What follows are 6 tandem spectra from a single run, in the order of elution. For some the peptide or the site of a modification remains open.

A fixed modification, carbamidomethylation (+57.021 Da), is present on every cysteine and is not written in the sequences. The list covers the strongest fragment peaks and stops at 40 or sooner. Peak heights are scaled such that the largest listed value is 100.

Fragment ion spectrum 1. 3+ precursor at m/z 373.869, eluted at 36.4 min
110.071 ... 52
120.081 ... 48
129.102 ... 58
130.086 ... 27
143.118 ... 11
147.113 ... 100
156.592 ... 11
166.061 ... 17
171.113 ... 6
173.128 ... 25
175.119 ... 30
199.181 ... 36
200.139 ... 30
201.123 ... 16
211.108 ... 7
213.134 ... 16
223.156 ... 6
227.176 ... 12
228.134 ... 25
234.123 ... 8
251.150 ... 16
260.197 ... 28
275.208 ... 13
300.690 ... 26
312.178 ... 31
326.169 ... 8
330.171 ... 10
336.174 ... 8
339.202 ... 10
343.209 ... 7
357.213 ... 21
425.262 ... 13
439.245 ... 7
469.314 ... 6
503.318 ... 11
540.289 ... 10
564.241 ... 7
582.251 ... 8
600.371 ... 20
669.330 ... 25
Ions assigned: y1 +R = 175.12, y2 +H = 312.18, y2²⁺ = 156.59, y3 +I = 425.26, y3²⁺ = 213.13, y4 +D = 540.29, y5 +E = 669.33, y8³⁺ +HTV = 336.17, b2 +IH = 251.15, a2 = 223.16, immonium H = 110.07
Leading candidate: IHTVEDIHR
Confidence: very high, 99%
Theoretical neutral mass: 1118.5833 Da
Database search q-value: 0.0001
Residues whose order the peaks leave open: T3-V4

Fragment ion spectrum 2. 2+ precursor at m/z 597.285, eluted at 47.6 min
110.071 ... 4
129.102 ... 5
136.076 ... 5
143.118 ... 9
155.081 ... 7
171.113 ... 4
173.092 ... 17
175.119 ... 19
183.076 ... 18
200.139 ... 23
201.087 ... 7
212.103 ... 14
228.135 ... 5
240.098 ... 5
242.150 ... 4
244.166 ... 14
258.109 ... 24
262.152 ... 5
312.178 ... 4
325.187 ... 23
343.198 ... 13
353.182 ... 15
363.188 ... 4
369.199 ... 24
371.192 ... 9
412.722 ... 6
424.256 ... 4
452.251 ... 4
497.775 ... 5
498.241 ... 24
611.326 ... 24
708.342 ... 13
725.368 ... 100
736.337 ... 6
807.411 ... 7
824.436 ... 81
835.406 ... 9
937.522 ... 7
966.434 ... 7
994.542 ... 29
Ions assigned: y2 +PK = 244.17, y8 = 966.43, b2 +NI = 228.14, y1-H2O = 129.10, a2 = 200.14, immonium Y = 136.08
Leading candidate: NIYNQMADPK
Confidence: low, 60%
Apparently also in the isolation window: EAGLVNLEGHR/2 at m/z 597.82, with y1 = 175.12, b2 = 201.09, b3 = 258.11, y2 = 312.18, y3 = 369.20, b4 = 371.19, y4 = 498.24, y5 = 611.33, y6 = 725.37, y7 = 824.44, y8 = 937.52, y9 = 994.54

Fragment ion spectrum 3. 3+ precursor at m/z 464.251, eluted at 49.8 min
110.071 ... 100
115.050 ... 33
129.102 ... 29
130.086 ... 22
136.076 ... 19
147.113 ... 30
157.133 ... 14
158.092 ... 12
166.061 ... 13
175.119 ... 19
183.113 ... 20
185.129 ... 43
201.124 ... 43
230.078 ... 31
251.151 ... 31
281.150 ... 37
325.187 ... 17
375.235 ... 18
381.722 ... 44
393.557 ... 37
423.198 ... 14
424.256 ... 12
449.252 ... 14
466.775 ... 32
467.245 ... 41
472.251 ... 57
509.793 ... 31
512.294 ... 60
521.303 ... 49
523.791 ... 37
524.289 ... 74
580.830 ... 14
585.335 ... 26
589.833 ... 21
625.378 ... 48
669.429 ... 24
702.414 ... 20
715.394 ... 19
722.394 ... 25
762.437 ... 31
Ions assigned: y1 +R = 175.12, y6 = 715.39, y9²⁺ +GLR = 521.30, y10²⁺ +H = 589.83, y10³⁺ = 393.56, y1-NH3 = 158.09, immonium H = 110.07
Leading candidate: DPHGLRPLCIGR
Confidence: high, 90%
Theoretical neutral mass: 1389.7299 Da
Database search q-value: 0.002
Residues whose order the peaks leave open: D1-P2, G4-R6, P7-G11
Apparently also in the isolation window: RLSDIHPNIVVK/3 at m/z 464.28, with y1 = 147.11, b4 = 472.25, b5 = 585.34, y6 = 669.43, b6 = 722.39

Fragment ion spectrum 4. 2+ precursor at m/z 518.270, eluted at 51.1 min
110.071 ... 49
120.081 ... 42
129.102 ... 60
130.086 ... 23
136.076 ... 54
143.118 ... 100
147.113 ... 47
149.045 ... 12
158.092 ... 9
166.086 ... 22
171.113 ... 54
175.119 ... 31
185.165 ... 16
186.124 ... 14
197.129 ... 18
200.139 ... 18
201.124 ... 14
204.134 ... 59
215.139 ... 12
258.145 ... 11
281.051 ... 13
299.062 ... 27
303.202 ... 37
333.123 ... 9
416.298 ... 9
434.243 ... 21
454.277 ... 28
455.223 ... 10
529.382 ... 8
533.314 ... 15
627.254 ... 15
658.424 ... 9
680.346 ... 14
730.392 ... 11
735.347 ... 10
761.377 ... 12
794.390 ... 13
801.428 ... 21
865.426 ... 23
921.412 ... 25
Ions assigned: y1 +K = 147.11, y2 +G = 204.13, y3 +V = 303.20, y4 +M = 434.24, y5 +V = 533.31, y6 +M(ox) = 680.35, y7 +N = 794.39, y8 +A = 865.43, b2 +GL = 171.11, y1-H2O = 129.10, y1-NH3 = 130.09, y2-H2O = 186.12, y7-CH4SO = 730.39, y8-CH4SO = 801.43, a2 = 143.12, internal ANM(ox) = 333.12
Leading candidate: GLANM(ox)VMVGK
Confidence: very high, 99%
Theoretical neutral mass: 1034.5253 Da
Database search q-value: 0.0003
Residues whose order the peaks leave open: G1-L2

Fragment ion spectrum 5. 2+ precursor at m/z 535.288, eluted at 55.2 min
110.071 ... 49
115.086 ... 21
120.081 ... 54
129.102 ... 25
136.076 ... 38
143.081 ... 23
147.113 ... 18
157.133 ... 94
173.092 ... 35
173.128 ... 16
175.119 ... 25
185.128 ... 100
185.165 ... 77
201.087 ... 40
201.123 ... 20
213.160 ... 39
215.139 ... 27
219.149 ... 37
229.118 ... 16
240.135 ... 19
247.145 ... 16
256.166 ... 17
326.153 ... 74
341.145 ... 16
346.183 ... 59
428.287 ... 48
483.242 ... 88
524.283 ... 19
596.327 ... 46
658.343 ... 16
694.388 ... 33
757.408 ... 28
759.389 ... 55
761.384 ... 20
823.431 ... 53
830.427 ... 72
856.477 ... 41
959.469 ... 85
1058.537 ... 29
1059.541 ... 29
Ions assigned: y1 +R = 175.12, y4 +VSY = 524.28, y6 +AV = 694.39, y7 +E = 823.43, b2 +VF = 247.15, a2 = 219.15, immonium F = 120.08, immonium Y = 136.08
Leading candidate: VFEAVVSYR
Confidence: very high, 99%
Theoretical neutral mass: 1068.5604 Da
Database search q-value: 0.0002
Residues whose order the peaks leave open: V1-F2, A4-V5, V6-Y8
Apparently also in the isolation window: IAAEGTVEAYIHGGGR/3 at m/z 534.27, with b2 = 185.13, b3 = 256.17, y4 = 346.18, y5 = 483.24, y6 = 596.33, y7 = 759.39, y8 = 830.43, y9 = 959.47, y10 = 1058.54

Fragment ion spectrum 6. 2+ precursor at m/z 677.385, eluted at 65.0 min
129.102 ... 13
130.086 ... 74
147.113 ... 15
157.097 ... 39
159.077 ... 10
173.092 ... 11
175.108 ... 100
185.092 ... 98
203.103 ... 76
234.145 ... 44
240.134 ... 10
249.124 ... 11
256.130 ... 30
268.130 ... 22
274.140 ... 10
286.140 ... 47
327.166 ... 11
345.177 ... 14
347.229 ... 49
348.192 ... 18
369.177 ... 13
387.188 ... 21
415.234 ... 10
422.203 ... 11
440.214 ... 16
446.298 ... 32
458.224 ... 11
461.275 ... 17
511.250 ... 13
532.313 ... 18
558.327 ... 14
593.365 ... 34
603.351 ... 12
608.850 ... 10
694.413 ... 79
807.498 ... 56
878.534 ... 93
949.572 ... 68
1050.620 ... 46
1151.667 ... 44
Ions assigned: y1 +K = 147.11, y2 +S = 234.15, y3 +L = 347.23, y4 +V = 446.30, y5 +F = 593.37, y6 +T = 694.41, y7 +I = 807.50, y8 +A = 878.53, y9 +A = 949.57, y10 +T = 1050.62, y11 +T = 1151.67, b2 +TT = 203.10, y1-H2O = 129.10, y1-NH3 = 130.09, b2-H2O = 185.09, b3-H2O = 286.14, b4-H2O = 387.19, b5-H2O = 458.22, a2 = 175.11, internal TA = 173.09, internal TF = 249.12, internal TTA-H2O = 256.13, internal TTA = 274.14, internal TTAA = 345.18, internal TFV = 348.19, internal ITFV = 461.28
Leading candidate: TTTTAAITFVLSK
Confidence: very high, 99%
Theoretical neutral mass: 1352.7551 Da
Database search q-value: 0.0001
Residues whose order the peaks leave open: none

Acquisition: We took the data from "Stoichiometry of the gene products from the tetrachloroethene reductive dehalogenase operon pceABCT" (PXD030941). The sample originates from Dehalobacter restrictus. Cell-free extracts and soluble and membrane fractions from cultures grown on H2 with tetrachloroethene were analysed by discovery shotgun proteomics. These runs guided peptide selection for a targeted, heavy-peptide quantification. Proteins were cut into peptides with trypsin. Instrument: Orbitrap Exploris 480 (fragmentation by HCD).